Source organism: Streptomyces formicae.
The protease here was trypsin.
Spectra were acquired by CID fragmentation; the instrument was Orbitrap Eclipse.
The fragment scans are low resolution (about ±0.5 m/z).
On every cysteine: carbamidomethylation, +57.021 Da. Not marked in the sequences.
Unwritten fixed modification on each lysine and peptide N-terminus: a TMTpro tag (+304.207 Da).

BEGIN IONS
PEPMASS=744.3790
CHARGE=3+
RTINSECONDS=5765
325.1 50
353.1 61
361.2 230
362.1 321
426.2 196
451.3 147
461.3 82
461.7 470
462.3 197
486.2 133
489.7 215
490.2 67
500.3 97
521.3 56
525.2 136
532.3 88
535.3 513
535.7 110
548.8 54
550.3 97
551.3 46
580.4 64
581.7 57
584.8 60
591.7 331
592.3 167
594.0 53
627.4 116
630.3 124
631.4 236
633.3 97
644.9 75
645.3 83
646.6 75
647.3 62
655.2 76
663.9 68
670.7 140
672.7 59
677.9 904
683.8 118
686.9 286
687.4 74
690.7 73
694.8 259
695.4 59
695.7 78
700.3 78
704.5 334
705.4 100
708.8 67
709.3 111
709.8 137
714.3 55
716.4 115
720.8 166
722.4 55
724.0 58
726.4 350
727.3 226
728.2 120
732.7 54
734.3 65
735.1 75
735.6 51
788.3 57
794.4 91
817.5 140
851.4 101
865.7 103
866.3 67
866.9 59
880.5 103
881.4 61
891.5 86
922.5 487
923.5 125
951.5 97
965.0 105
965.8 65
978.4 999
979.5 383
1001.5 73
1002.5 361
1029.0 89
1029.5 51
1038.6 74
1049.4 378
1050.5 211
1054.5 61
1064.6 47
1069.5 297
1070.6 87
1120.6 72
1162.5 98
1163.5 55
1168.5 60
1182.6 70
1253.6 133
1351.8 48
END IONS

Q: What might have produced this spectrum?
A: GVGDAFAFIAPFSDGYHR
Certainty: very high, 99%

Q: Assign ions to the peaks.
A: 362.1 is b1, 461.3 is b2, 461.7 is b7++, 489.7 is y8++, 500.3 is b3-H2O, 525.2 is y9++, 532.3 is y4, 535.3 is b8++, 581.7 is y10++, 591.7 is b9++, 627.4 is b10++, 630.3 is y5-NH3, 633.3 is b4, 647.3 is y5, 655.2 is y11++, 690.7 is y12++, 704.5 is b5, 705.4 is b5 13C, 734.3 is y6, 851.4 is b6, 922.5 is b7, 923.5 is b7 13C, 951.5 is b16-H2O++, 978.4 is y8, 979.5 is y8 13C, 1029.0 is b17++, 1049.4 is y9, 1050.5 is y9 13C, 1069.5 is b8, 1070.6 is b8 13C, 1162.5 is y10, 1163.5 is y10 13C, 1182.6 is b9, 1253.6 is b10

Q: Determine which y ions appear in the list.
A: y4, y5, y6, y8, y9, y10, y11 and y12.

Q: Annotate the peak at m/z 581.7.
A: m/z 581.7 corresponds to y10++, i.e. the last 10 residues (IAPFSDGYHR), charge 2+.